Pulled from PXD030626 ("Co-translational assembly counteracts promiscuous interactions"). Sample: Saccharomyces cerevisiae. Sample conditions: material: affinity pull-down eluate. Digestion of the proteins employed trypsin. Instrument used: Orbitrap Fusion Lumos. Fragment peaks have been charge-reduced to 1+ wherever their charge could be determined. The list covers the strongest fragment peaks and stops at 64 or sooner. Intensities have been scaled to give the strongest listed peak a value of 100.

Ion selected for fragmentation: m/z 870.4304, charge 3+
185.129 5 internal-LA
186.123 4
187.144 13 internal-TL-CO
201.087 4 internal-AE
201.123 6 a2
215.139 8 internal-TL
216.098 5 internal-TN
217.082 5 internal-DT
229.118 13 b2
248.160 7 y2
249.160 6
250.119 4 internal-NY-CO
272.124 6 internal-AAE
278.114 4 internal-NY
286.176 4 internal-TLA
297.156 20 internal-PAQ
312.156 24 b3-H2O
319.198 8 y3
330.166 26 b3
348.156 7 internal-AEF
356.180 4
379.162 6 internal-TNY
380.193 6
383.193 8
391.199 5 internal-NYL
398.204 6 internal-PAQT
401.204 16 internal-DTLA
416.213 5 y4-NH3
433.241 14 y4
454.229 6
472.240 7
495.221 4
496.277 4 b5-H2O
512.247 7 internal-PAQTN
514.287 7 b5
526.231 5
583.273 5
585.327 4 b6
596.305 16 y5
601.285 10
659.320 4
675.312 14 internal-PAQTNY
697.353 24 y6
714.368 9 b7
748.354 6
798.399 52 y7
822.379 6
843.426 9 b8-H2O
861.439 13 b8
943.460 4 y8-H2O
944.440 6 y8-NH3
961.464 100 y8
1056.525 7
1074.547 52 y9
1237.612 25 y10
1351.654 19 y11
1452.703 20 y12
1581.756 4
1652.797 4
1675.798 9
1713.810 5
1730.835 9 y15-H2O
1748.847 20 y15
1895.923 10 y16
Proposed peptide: IDTLAAEFPAQTNYLYTTYNATK
Estimated probability: 0.90
Alternative assignments: IDTALAEFPAQTNYLYTTYNATK, probability 0.10
Mods: none
Chemical formula: C119H177N27O39
Monoisotopic mass: 2608.2697 Da
Matched intensity: 86%
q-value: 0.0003
Protein match: Carbamoyl phosphate synthase arginine-specific large chain (CPA2, P03965)
Position in protein: 549-571
Taxon: Saccharomyces cerevisiae
Measured neutral mass: 2608.269 Da
Residues whose order the peaks leave open: I1-D2, L4-A5, P9-Q11, T22-K23